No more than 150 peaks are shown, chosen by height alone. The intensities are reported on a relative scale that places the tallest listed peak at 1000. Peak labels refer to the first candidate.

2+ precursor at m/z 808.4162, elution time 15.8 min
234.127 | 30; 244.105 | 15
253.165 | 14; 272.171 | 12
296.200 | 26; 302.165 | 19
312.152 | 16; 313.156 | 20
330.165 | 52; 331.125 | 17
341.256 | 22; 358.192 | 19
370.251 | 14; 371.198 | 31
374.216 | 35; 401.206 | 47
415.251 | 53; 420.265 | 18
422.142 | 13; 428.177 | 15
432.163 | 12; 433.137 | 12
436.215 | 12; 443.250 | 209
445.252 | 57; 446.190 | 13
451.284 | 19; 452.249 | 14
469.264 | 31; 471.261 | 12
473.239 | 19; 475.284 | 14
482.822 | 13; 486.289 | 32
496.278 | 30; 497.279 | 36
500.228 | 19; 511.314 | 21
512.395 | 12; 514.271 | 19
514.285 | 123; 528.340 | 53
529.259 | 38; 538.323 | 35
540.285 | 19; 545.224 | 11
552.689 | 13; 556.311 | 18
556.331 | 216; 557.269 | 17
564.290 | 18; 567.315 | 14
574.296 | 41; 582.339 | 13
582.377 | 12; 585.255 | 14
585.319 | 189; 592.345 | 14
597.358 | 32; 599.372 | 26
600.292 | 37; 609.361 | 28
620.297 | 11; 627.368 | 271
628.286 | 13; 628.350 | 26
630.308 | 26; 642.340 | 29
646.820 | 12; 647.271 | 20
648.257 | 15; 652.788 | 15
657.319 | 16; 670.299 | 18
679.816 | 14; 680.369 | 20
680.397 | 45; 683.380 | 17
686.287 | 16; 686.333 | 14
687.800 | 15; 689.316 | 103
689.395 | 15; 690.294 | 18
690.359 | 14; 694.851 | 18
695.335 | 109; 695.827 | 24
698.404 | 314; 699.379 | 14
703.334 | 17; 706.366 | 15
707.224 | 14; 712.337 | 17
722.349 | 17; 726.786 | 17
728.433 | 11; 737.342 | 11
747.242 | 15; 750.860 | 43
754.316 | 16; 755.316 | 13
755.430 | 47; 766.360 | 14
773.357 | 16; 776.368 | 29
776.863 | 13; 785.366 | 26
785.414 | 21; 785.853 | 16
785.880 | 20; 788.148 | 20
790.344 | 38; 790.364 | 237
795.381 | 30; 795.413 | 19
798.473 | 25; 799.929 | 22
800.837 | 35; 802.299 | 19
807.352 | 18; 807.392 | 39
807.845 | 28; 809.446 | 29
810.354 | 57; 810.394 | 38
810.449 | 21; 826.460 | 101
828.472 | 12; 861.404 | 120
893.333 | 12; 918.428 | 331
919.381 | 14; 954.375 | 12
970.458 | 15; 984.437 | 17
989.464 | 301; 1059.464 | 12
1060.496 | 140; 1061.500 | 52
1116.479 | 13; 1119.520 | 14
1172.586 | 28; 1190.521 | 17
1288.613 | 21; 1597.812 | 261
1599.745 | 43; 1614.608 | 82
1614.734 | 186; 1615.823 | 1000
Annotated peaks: 330.17 (internal-LTD), 374.22 (y_4), 401.21 (internal-TDLA), 443.25 (b_4), 445.25 (y_5), 528.34 (a_5), 538.32 (b_5-H2O), 556.33 (b_5), 557.27 (y_6-NH3), 574.30 (y_6), 599.37 (a_6), 609.36 (b_6-H2O), 627.37 (b_6), 680.40 (b_7-H2O), 686.33 (y_15-H2O(2+)), 689.32 (y_7), 695.34 (y_15(2+)), 698.40 (b_7), 755.43 (b_8), 790.36 (y_8), 798.47 (a_9), 826.46 (b_9), 861.40 (y_9), 918.43 (y_10), 989.46 (y_11), 1060.50 (y_12), 1061.50 (y_12 isotope), 1288.61 (y_14), 1615.82 (p)
Match: ILTDLAAGATDEAGAAR, near certain
PTMs: none
Monoisotopic mass: 1614.8213 Da
Bonds covered: 12 of 16
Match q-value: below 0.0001
Measured neutral mass: 1614.818 Da
Order not shown by the fragments: G14-R17

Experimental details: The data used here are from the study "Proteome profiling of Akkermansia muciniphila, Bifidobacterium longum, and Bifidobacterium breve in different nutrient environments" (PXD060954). The sample material stems from Akkermansia muciniphila ATCC BAA-835. Recorded for this sample: strain: ATCC BAA-835; treatment: monoculture; medium: BHI base medium; material: cell pellet; time: 24 h. Proteins were digested with trypsin. Instrument used: timsTOF Pro.